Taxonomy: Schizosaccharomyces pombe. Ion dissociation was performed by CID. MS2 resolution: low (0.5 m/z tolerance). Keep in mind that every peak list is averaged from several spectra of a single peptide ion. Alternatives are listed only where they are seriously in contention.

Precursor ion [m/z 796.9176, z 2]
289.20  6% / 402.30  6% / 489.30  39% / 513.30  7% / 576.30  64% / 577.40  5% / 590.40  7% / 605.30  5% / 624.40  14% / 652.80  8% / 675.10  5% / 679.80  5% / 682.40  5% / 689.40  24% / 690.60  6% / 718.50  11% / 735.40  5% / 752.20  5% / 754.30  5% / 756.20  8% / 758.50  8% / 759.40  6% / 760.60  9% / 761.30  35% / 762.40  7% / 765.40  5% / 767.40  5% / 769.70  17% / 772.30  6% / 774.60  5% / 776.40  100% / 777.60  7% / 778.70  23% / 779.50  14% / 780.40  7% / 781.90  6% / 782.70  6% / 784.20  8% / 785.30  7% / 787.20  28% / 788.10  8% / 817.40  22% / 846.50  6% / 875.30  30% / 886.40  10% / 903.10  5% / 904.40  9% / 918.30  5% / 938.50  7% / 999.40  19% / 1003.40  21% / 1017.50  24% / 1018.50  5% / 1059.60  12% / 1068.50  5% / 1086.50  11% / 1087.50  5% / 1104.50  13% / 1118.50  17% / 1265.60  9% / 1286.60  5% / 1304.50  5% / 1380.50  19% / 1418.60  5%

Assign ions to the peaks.
289.20 → y2 +NR
402.30 → y3 +L
489.30 → y4 +S
576.30 → y5 +S
689.40 → y6 +L
776.40 → y7 +S
1003.40 → y9 +QV
1118.50 → y10 +D
1265.60 → y11 +F
1380.50 → y12 +D
590.40 → b5
718.50 → b6 +Q
817.40 → b7 +V
904.40 → b8 +S
1017.50 → b9 +L
1104.50 → b10 +S
1304.50 → b12 +SL
1418.60 → b13 +N
758.50 → y7-H2O
624.40 → y11-H2O²⁺
886.40 → b8-H2O
999.40 → b9-H2O
1086.50 → b10-H2O
1286.60 → b12-H2O
577.40 → y5 13C
690.60 → y6 13C
777.60 → y7 13C
1018.50 → b9 13C

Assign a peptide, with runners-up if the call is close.
#1 IVDFDQVSLSSLNR (99%)

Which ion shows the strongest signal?
m/z 776.40 is y7: the last 7 residues (SLSSLNR), charge 1+.

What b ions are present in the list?
b5, b6, b7, b8, b9, b10, b12 and b13.

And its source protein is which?
tRNA threonylcarbamoyladenosine dehydratase (tcd1, O13861), residues 138 to 151.